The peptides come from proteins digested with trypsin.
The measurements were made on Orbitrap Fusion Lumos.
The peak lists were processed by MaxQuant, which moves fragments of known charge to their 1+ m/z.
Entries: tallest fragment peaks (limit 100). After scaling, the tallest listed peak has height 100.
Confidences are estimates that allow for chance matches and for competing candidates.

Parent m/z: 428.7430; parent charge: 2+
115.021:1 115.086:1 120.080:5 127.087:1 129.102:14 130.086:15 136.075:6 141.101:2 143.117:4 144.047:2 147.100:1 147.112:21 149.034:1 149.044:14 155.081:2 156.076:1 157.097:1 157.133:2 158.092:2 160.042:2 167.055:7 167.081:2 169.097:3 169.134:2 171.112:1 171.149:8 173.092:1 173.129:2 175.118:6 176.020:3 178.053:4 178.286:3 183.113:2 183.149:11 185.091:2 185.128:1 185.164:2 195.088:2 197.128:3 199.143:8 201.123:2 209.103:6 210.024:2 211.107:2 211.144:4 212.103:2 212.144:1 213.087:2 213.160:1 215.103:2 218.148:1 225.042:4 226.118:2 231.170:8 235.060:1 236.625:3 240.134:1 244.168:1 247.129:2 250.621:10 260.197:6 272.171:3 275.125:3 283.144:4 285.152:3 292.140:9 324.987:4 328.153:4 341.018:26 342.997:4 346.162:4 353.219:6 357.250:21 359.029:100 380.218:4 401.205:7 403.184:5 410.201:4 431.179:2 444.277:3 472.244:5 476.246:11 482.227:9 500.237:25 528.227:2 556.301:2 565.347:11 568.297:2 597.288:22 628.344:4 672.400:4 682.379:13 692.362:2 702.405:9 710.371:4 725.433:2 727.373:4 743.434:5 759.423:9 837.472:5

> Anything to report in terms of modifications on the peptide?
No, nothing to report.

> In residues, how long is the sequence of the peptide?
8 residues.

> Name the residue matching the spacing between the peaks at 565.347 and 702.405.
With a residue mass of 137.059, histidine (H) matches the gap of 137.058.

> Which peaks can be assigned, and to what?
127.087 [a2]; 129.102 [y1-H2O]; 130.086 [y1-NH3]; 147.112 [y1]; 155.081 [b2]; 215.103 [b4++]; 250.621 [b5++]; 260.197 [y2]; 292.140 [b3]; 346.162 [int(HHA)]; 357.250 [y3]; 380.218 [y7++]; 403.184 [int(GHHA)]; 472.244 [a5]; 482.227 [b5-H2O]; 500.237 [b5]; 565.347 [y5]; 597.288 [b6]; 682.379 [a7]; 692.362 [b7-H2O]; 702.405 [y6]; 710.371 [b7]; 759.423 [y7]

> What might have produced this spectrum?
* PGHHAPIK	0.99